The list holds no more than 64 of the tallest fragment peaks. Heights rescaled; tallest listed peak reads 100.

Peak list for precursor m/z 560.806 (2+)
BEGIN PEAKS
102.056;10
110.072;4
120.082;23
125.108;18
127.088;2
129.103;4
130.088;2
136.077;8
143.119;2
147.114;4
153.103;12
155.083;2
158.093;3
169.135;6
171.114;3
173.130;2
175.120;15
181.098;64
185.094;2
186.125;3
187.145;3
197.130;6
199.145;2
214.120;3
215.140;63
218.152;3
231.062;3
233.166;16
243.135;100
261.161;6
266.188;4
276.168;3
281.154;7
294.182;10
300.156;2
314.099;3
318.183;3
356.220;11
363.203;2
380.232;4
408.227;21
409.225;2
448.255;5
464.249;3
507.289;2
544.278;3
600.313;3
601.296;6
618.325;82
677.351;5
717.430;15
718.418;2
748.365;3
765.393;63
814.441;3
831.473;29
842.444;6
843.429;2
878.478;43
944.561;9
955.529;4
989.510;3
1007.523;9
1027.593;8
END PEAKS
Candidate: LELFGPSTTR
Probability correct: 0.99
Modifications: none; Elemental formula: C50H81N13O16; Theoretical neutral mass: 1119.5924 Da; Bond coverage: 8 of 9; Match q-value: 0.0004; Protein: V-type proton ATPase subunit E (VMA4, O94072); Taxon: Candida albicans; Neutral mass: 1119.597 Da; Residues the ladder does not order: S7-T8
Ion assignments:
mz,ion
102.056,imm E
120.082,imm F
127.088,internal GP-CO
155.083,internal GP
158.093,y(1)-NH3
175.120,y(1)
185.094,internal PS
215.140,a(2)
233.166,internal LF-CO
243.135,b(2)
261.161,internal LF
276.168,y(2)
281.154,y(5)²⁺
318.183,internal LFG
356.220,b(3)
464.249,y(4)
544.278,y(5)-NH3
600.313,y(6)-H2O
601.296,y(6)-NH3
618.325,y(6)
748.365,y(7)-NH3
765.393,y(7)
878.478,y(8)
989.510,y(9)-H2O
1007.523,y(9)

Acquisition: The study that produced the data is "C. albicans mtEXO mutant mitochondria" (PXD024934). Taxon: Candida albicans. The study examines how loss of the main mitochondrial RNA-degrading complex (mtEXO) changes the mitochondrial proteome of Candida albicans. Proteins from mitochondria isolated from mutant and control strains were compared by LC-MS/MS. Experimental condition: material: isolated mitochondria; extract: FASP trypsin digest. The digesting enzyme was trypsin. Fragmentation was carried out by HCD, with LTQ Orbitrap Elite as the instrument.